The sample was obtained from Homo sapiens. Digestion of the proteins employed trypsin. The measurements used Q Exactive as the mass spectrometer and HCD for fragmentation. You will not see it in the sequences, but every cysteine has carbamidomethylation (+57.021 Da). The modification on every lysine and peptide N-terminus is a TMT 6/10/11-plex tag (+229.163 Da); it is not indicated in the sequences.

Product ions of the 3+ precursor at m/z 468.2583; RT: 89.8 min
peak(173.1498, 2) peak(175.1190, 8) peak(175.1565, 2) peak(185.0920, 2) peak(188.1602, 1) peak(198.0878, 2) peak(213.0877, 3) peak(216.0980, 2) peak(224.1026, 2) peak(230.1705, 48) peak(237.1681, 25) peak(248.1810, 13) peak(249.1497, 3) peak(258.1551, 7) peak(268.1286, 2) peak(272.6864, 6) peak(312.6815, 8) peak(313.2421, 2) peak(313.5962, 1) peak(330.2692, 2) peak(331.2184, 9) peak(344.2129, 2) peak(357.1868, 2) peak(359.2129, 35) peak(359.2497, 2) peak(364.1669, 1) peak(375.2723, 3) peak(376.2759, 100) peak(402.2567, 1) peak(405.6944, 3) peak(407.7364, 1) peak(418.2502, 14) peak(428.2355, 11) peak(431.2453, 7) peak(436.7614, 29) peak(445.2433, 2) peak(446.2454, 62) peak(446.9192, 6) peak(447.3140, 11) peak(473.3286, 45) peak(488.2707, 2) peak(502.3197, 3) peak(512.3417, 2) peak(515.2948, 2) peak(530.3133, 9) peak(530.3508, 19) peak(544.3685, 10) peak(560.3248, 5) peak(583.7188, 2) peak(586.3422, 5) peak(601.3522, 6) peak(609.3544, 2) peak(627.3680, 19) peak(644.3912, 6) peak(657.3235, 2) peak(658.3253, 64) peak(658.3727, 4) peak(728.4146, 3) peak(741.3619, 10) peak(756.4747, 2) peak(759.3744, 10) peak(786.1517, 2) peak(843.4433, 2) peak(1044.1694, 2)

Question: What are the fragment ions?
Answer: 376.28 (y1); 473.33 (y2); 237.17 (y2(2+)); 530.35 (y3); 644.39 (y4); 359.21 (b1); 446.25 (b2); 658.33 (b4); 759.37 (b5); 359.25 (y1-NH3); 512.34 (y3-H2O); 627.37 (y4-NH3); 728.41 (y5-NH3); 843.44 (y6-NH3); 428.24 (b2-H2O); 741.36 (b5-H2O); 331.22 (a1); 418.25 (a2); 185.09 (int(SP)); 198.09 (int(TN-H2O)); 213.09 (int(PD)); 216.10 (int(TN)); 230.17 (cleaved tag)

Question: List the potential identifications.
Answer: ESPDTNGPK
Conf.: very strong

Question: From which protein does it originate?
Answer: A-kinase anchor protein 12 (AKAP12, Q02952), residues 1726 to 1734.

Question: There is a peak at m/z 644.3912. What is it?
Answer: The peak at m/z 644.3912 comes from y4, that is, the last 4 residues (NGPK), charge 1+.

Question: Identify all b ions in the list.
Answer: b1, b2, b4 and b5.

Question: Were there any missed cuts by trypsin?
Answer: There are none.